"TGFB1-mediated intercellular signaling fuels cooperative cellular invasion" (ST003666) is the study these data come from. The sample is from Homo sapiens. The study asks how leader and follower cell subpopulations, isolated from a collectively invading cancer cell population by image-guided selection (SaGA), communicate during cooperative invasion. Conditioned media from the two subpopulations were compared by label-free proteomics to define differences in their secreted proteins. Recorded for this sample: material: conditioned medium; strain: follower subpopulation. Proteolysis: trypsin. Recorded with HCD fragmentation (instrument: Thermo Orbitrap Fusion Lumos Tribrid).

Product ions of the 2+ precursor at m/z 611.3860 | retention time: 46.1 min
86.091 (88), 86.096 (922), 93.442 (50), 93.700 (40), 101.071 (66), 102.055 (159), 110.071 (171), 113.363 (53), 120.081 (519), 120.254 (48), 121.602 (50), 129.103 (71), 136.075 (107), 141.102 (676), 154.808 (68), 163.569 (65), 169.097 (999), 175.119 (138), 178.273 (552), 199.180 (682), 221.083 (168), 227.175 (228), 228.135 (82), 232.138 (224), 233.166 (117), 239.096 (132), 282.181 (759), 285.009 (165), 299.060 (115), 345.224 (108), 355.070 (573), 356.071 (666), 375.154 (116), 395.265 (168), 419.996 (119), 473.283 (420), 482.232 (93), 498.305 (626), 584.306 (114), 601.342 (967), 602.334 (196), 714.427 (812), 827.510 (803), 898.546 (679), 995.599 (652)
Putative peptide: LLPALLQQIGR
Assignment confidence: 0.99
Modified residues: none | Mass error: -2.5 ppm | Matched intensity: 68% | Source protein: UV excision repair protein RAD23 homolog B (RAD23B, P54727) | Protein positions: 298-308 | Protein's organism: Homo sapiens | Stretches of unproven order: none
Identified fragments: 86.10 Imm-L/I; 101.07 Imm-Q; 141.10 internal PA-CO; 169.10 internal PA; 175.12 y1; 199.18 a2; 227.18 b2; 232.14 y2; 282.18 internal LPA; 345.22 y3; 395.27 b4; 473.28 y4; 498.31 y9++; 601.34 y5; 714.43 y6; 827.51 y7; 898.55 y8; 995.60 y9